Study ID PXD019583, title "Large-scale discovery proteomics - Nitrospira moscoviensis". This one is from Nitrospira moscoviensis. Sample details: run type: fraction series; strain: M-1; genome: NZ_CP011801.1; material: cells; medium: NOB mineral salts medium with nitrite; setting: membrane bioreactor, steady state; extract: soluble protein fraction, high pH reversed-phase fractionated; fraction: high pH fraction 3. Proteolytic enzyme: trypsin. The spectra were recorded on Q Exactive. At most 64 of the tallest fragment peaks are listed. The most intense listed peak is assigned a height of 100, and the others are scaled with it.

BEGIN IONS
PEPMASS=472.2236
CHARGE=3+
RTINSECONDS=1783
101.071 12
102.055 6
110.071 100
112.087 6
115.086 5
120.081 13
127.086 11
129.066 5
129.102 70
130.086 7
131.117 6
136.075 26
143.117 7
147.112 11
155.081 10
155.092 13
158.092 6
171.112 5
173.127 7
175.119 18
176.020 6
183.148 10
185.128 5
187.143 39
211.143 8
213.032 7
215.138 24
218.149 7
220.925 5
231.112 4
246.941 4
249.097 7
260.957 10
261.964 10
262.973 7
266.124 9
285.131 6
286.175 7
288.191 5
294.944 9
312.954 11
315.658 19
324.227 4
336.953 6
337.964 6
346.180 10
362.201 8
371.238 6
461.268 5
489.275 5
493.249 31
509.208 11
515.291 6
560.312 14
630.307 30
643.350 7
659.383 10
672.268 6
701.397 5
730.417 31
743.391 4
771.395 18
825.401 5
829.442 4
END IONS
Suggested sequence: HQAGDYIHFNGR (99%)
Elemental formula: C62H87N21O18
Calculated monoisotopic mass: 1413.6538 Da
Precursor mass error: -3.4 ppm
Matched intensity: 39%
Bonds covered: 7 of 11
Order not fixed by the main ion series: H1-Q2, A3-D5, N10-G11
Labelled peaks: 101.071: immonium Q | 110.071: immonium H | 112.087: immonium R-NH3 | 120.081: immonium F | 136.075: immonium Y | 158.092: y1-NH3 | 175.119: y1 | 249.097: b2-NH3 | 266.124: b2 | 315.658: y5++ | 346.180: y3 | 493.249: y4 | 509.208: b5 | 630.307: y5 | 672.268: b6 | 743.391: y6